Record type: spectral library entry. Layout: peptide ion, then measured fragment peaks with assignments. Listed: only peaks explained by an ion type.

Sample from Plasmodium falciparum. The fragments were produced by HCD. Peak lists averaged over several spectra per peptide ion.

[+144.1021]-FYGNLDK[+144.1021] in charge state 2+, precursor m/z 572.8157
<pre>
1) 136.076(7) "Y immonium"
2) 145.109(81) "tag ion"
3) 172.072(2) "int(GN)"
4) 264.185(11) "a1"
5) 274.189(2) "y1-NH3"
6) 291.215(100) "y1"
7) 292.178(22) "b1"
8) 335.136(4) "int(YGN)"
9) 388.233(2) "y2-H2O"
10) 406.243(18) "y2"
11) 427.248(2) "a2"
12) 455.243(4) "b2"
13) 512.263(5) "b3"
14) 519.328(9) "y3"
15) 564.305(9) "precursor-NH3 2+"
16) 598.312(2) "a4"
17) 616.344(2) "y4-NH3"
18) 626.308(13) "b4"
19) 633.371(7) "y4"
20) 673.372(2) "y5-NH3"
21) 690.393(27) "y5"
22) 711.398(2) "a5"
23) 739.393(6) "b5"
24) 853.459(34) "y6"
</pre>
Posterior probability: 0.99